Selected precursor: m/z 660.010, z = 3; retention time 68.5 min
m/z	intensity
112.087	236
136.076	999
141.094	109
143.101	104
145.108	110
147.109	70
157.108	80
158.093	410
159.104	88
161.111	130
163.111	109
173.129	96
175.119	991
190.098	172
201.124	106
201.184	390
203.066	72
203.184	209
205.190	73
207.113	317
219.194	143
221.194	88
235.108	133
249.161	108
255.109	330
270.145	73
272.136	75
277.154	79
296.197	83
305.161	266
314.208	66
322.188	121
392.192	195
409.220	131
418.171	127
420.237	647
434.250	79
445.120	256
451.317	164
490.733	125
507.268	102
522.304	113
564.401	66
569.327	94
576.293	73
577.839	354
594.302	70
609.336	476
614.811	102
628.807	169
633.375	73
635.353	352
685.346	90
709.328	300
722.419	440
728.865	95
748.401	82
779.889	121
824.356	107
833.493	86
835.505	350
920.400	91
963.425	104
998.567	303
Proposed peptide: [iTRAQ8plex]-DSSDDRYLLSLSFR [99%]
Modified residues: an iTRAQ 8-plex tag on the N-terminus
Formula: C79[13C]7H136N23[15N]O29
Calculated mass: 1977.0110 Da
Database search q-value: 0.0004
From protein: Suppressor of cytokine signaling 6 (Socs6, D3ZS84)
Precursor neutral mass: 1977.008 Da
Order not fixed by the main ion series: none
Labelled peaks:
112.087	236	imm R-NH3
136.076	999	imm Y
141.094	109	unassigned
143.101	104	unassigned
145.108	110	unassigned
147.109	70	unassigned
157.108	80	y1-H2O
158.093	410	y1-NH3
159.104	88	unassigned
161.111	130	unassigned
163.111	109	unassigned
173.129	96	int(LS-CO)
175.119	991	y1
190.098	172	unassigned
201.124	106	int(LS)
201.184	390	unassigned
203.066	72	int(SD)
203.184	209	unassigned
205.190	73	unassigned
207.113	317	int(SF-CO)
219.194	143	unassigned
221.194	88	unassigned
235.108	133	int(SF)
249.161	108	int(YL-CO)
255.109	330	unassigned
270.145	73	unassigned
272.136	75	int(DR)
277.154	79	int(YL)
296.197	83	int(LLS-H2O)
305.161	266	unassigned
314.208	66	int(LLS)
322.188	121	y2
392.192	195	y3-NH3
409.220	131	y3
418.171	127	unassigned
420.237	647	b1
434.250	79	unassigned
445.120	256	unassigned
451.317	164	unassigned
490.733	125	b6²⁺
507.268	102	b2
522.304	113	y4
564.401	66	unassigned
569.327	94	y9-NH3²⁺
576.293	73	b3-H2O
577.839	354	y9²⁺
594.302	70	b3
609.336	476	y5
614.811	102	unassigned
628.807	169	b8²⁺
633.375	73	unassigned
635.353	352	y10²⁺
685.346	90	b9²⁺
709.328	300	b4
722.419	440	y6
728.865	95	b10²⁺
748.401	82	unassigned
779.889	121	y13²⁺
824.356	107	b5
833.493	86	unassigned
835.505	350	y7
920.400	91	unassigned
963.425	104	b6-NH3
998.567	303	y8

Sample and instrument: The sample analysed here came from Rattus rattus. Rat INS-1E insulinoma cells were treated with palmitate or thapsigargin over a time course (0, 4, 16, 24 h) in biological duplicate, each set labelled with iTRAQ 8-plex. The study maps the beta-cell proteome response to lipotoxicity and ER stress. Recorded for this sample: material: INS-1E insulinoma cells; strain: INS-1E. Protease for the digest: trypsin. Data were collected with HCD fragmentation on LTQ Orbitrap Velos.